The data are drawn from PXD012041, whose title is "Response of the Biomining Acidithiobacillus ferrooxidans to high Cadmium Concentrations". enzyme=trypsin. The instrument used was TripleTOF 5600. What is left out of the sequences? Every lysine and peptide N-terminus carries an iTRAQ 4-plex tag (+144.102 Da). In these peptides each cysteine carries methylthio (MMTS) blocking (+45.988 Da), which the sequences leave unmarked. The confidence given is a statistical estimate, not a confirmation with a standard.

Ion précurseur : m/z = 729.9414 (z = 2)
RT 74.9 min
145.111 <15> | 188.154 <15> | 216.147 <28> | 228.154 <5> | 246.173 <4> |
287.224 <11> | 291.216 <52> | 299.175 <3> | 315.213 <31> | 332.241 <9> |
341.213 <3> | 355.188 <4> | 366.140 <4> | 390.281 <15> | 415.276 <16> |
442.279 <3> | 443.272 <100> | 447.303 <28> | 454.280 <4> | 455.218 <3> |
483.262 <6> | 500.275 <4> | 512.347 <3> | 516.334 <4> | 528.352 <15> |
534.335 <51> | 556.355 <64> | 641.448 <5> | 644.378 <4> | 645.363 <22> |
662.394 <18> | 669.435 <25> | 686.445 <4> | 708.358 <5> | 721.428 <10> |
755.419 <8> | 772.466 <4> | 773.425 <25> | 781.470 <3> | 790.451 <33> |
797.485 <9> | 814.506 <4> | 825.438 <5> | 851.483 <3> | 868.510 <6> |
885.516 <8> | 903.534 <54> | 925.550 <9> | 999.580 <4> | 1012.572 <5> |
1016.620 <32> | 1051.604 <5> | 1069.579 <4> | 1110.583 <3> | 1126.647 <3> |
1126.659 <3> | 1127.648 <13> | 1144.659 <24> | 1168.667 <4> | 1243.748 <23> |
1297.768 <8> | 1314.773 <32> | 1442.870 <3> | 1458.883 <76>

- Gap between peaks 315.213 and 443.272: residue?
  A difference of 128.059 is observed; it matches glutamine (Q), residue mass 128.059.

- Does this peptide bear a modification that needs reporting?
  Modifications to report: none.

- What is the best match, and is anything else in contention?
  1. AVQLLQQSGVK (secure)

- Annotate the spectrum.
  * 145.111 = cleaved tag
* 188.154 = a1
* 216.147 = b1
* 287.224 = a2
* 291.216 = y1
* 315.213 = b2
* 390.281 = y2
* 415.276 = a3
* 443.272 = b3
* 447.303 = y3
* 534.335 = y4
* 556.355 = b4
* 641.448 = a5
* 644.378 = y5-18
* 645.363 = y5-17
* 662.394 = y5
* 669.435 = b5
* 721.428 = precursor-17(2+)
* 773.425 = y6-17
* 790.451 = y6
* 797.485 = b6
* 885.516 = y7-18
* 903.534 = y7
* 925.550 = b7
* 999.580 = y8-17
* 1012.572 = b8
* 1016.620 = y8
* 1051.604 = b9-18
* 1126.659 = y9-18
* 1127.648 = y9-17
* 1144.659 = y9
* 1168.667 = b10
* 1243.748 = y10
* 1458.883 = precursor

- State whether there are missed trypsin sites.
  None were missed.

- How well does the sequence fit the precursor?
  The calculated value is m/z 729.9478, and the resulting error is -8.7 ppm.